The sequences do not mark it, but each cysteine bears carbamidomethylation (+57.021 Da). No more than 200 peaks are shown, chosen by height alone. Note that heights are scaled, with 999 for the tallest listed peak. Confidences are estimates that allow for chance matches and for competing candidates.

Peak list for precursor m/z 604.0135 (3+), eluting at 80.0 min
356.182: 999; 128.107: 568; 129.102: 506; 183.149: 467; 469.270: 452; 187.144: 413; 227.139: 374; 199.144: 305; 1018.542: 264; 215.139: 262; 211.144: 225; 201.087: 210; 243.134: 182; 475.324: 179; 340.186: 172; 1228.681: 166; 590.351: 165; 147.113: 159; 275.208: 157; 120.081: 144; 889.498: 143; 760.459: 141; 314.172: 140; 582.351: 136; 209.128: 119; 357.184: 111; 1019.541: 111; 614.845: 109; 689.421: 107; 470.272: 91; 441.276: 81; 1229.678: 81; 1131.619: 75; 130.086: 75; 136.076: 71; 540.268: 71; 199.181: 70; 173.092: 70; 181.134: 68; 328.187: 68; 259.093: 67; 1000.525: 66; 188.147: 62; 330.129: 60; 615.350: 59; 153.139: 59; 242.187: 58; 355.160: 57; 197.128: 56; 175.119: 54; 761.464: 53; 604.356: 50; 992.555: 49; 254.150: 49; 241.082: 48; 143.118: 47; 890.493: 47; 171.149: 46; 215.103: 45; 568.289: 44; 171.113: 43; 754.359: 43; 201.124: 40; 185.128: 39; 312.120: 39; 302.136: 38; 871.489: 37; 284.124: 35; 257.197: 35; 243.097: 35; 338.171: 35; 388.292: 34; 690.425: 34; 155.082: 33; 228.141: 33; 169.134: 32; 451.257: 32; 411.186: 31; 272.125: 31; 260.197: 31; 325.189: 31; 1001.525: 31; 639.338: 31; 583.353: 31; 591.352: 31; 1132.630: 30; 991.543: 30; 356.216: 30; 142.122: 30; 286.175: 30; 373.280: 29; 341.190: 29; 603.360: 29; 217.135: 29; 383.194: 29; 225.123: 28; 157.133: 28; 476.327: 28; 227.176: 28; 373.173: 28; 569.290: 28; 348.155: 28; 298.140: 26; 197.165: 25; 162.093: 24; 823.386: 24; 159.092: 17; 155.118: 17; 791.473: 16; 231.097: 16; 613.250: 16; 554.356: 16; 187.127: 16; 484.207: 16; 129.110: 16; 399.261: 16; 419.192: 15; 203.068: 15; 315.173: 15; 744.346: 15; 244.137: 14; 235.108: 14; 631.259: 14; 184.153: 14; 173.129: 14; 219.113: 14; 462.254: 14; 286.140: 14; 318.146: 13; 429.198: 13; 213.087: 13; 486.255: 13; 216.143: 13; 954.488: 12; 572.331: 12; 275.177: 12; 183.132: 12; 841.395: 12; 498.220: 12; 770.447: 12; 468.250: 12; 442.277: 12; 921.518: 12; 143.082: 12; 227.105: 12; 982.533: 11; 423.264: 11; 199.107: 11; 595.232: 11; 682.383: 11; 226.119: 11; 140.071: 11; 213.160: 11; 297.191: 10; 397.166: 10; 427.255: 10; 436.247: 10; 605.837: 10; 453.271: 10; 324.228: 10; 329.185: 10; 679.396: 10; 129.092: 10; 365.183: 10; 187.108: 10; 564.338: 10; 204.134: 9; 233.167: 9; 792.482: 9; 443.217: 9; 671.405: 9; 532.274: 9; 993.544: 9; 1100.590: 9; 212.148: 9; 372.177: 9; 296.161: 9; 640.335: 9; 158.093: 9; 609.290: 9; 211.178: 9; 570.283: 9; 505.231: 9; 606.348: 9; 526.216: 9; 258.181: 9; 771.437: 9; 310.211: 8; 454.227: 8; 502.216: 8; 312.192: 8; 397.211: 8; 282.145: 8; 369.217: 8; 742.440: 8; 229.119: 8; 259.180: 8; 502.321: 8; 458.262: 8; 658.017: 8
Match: [Acetyl]-LAEIIPIEEAVDSLKK [high, 85%]
Modifications: acetylation on the N-terminus
Molecular formula: C82H140N18O27
Bond coverage: 14 of 15
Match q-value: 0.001
Source protein: Pyruvate-ferredoxin oxidoreductase (TDE_2198, Q73KL9)
Organism: Treponema denticola
Observed mass: 1809.019 Da
Order not shown by the fragments: L1-A2
Ion assignments:
  356.182 b3
  128.107 a1
  129.102 y1-H2O
  183.149 IP-CO internal
  469.270 b4
  227.139 b2
  199.144 a2
  1018.542 y9
  215.139 EI-CO internal
  211.144 IP internal
  201.087 AE internal
  243.134 EI internal
  475.324 y4
  340.186 PIE internal
  1228.681 y11
  590.351 y5
  147.113 y1
  275.208 y2
  889.498 y8
  760.459 y7
  314.172 AEI internal
  582.351 b5
  209.128 b2-H2O
  357.184 b3 M+1
  1019.541 y9 M+1
  614.845 y11^2
  689.421 y6
  470.272 b4 M+1
  1229.678 y11 M+1
  1131.619 y10
  130.086 y1-NH3
  540.268 PIEEA internal
  199.181 II-CO internal
  173.092 AE-CO internal
  328.187 a3
  259.093 EE internal
  1000.525 y9-H2O
  330.129 EEA internal
  615.350 y11^2 M+1
  242.187 LK internal
  761.464 y7 M+1
  241.082 EE-H2O internal
  143.118 AV-CO internal
  215.103 VD internal
  171.113 AV internal
  201.124 SL internal
  312.120 EEA-H2O internal
  302.136 VDS internal
  871.489 y8-H2O
  284.124 VDS-H2O internal
  257.197 y2-H2O
  338.171 b3-H2O
  388.292 y3
  690.425 y6 M+1
  228.141 b2 M+1
  451.257 b4-H2O
  1001.525 y9-H2O M+1
  639.338 PIEEAV internal
  583.353 b5 M+1
  591.352 y5 M+1
  1132.630 y10 M+1
  356.216 EII internal
  341.190 PIE internal M+1
  225.123 EI-H2O internal
  476.327 y4 M+1
  227.176 II internal
  373.173 AVDS internal
  231.097 EE-CO internal
  554.356 a5
  129.110 a1 M+1
  203.068 DS internal
  315.173 AEI internal M+1
  244.137 EI internal M+1
  184.153 IP-CO internal M+1
  173.129 SL-CO internal
  286.140 AVD internal
  429.198 EEAV internal
  216.143 EI-CO internal M+1
  427.255 AEII internal
  436.247 y8-H2O^2
  605.837 y11-H2O^2
  453.271 EIIP internal
  324.228 IIP internal
  187.108 VD-CO internal
  564.338 b5-H2O
  443.217 IEEA internal
  671.405 y6-H2O
  212.148 IP internal M+1
  372.177 IEE internal
  296.161 AEI-H2O internal
  258.181 y2-NH3
  742.440 y7-H2O

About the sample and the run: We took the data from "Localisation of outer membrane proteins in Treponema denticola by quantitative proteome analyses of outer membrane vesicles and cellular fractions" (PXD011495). Organism of origin: Treponema denticola ATCC 35405. Proteins were subjected to digestion with trypsin. Fragment spectra were generated by HCD and measured on Q Exactive.